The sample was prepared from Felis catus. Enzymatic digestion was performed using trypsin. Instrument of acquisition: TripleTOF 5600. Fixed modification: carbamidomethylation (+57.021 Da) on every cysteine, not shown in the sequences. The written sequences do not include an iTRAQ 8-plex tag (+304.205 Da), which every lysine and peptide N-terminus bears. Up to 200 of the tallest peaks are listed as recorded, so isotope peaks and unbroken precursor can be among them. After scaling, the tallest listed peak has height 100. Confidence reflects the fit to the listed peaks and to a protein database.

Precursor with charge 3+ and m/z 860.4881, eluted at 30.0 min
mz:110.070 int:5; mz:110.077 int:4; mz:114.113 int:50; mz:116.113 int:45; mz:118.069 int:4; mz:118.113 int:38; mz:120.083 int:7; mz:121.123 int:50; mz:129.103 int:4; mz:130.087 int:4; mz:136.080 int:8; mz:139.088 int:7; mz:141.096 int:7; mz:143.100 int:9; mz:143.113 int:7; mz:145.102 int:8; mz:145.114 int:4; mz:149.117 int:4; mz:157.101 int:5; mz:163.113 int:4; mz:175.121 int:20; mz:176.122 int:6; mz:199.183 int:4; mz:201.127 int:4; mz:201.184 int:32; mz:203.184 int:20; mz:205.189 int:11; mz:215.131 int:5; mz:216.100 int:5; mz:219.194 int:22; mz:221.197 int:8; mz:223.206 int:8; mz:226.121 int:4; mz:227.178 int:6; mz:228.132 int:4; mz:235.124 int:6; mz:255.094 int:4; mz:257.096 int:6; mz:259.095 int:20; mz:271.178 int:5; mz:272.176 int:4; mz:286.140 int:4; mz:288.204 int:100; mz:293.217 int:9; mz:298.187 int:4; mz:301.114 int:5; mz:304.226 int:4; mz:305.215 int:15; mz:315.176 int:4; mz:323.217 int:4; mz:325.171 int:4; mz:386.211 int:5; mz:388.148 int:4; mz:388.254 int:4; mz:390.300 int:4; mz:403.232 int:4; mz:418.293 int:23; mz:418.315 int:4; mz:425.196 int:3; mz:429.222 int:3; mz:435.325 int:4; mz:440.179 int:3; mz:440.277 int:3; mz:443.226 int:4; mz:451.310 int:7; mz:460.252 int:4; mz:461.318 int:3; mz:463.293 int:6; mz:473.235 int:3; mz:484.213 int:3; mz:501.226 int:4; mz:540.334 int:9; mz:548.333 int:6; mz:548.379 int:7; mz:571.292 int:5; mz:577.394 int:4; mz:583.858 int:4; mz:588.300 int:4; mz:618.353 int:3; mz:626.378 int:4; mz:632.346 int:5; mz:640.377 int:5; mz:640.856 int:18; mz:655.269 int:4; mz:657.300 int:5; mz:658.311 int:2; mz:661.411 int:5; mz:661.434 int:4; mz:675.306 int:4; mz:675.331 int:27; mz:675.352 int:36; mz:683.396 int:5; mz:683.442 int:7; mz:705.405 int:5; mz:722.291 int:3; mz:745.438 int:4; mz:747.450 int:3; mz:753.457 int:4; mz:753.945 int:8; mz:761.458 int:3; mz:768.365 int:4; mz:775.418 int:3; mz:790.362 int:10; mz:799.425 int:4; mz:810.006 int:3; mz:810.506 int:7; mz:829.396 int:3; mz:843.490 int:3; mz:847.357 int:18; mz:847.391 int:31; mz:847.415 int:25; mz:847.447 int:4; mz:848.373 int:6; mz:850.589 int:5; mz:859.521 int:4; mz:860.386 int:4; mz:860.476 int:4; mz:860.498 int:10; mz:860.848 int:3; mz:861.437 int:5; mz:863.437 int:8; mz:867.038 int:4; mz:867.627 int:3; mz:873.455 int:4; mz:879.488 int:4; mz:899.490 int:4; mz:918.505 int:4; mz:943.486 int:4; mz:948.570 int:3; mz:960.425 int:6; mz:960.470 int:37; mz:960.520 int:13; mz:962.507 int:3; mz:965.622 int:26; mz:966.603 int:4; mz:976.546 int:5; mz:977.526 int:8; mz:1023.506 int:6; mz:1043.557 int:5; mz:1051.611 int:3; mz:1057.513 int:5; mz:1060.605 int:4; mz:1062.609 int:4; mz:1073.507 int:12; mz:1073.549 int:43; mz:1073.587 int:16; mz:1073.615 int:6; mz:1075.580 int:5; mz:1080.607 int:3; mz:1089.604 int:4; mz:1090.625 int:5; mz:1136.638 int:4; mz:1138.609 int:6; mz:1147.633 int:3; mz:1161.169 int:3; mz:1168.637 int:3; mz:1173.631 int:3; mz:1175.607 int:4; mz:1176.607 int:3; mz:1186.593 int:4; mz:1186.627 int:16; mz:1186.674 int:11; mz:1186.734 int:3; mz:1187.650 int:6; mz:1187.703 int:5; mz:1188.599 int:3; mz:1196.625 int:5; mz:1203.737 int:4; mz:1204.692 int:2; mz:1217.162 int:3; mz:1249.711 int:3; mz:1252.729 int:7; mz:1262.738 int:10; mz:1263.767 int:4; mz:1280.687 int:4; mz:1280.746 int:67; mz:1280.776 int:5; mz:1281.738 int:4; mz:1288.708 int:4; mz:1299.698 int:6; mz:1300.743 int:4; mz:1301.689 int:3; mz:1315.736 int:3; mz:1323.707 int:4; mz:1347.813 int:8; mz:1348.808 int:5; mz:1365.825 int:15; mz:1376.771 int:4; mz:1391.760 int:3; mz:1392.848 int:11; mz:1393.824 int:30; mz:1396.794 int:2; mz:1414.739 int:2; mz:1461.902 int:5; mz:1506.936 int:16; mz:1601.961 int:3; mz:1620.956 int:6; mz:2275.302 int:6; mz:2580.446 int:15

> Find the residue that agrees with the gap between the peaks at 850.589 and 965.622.
A difference of 115.033 is observed; it matches aspartate (D), residue mass 115.027.

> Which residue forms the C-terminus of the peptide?
R, that is, arginine.

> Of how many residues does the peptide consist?
18 residues long.

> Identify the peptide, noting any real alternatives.
LKDNSNIILLGDSQGDIR
Probability correct: 99%

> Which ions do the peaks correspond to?
114.11 = tag reporter, 116.11 = tag reporter, 118.11 = tag reporter, 175.12 = y1, 176.12 = y1+i, 228.13 = internal-NI, 271.18 = y2-17, 286.14 = y5-17^2, 288.20 = y2, 301.11 = internal-QGD, 305.22 = cleaved tag, 388.15 = internal-GDSQ, 390.30 = a1, 403.23 = y3, 418.29 = b1, 443.23 = y4-17, 460.25 = y4, 540.33 = b4^2, 548.33 = internal-KD, 571.29 = y5-17, 583.86 = b5^2, 588.30 = y5, 675.35 = y6, 745.44 = b8-17^2, 753.95 = b8^2, 790.36 = y7, 799.43 = y15-17^2, 810.51 = b9^2, 847.39 = y8, 850.59 = b2, 867.04 = b10^2, 960.47 = y9, 965.62 = b3, 1051.61 = b14-18^2, 1060.61 = b14^2, 1073.55 = y10, 1080.61 = b15-17^2, 1168.64 = y11-18, 1186.63 = y11, 1262.74 = b6-18, 1280.75 = b6, 1365.83 = a7, 1376.77 = b7-17, 1393.82 = b7, 1506.94 = b8, 1601.96 = b9-18